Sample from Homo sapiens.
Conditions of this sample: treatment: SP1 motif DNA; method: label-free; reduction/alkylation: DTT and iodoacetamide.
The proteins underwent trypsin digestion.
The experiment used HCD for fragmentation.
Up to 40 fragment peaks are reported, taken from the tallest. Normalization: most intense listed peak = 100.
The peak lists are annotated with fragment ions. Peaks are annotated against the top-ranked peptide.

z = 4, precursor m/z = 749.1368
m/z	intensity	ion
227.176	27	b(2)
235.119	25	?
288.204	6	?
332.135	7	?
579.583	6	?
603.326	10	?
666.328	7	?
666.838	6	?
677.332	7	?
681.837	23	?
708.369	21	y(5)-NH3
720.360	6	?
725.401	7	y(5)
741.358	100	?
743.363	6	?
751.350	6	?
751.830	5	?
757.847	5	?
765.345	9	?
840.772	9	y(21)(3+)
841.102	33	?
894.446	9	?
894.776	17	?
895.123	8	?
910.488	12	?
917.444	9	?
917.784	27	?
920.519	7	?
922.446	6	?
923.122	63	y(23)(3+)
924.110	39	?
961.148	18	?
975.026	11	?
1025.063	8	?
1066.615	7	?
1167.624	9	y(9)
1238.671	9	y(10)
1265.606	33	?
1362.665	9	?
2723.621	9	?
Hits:
1) LLSC[Carbamidomethyl]GGNWYRPLNSHATLLDKYWTK 0.60
2) another sequence or form 0.40
Observed mass: 2992.518 Da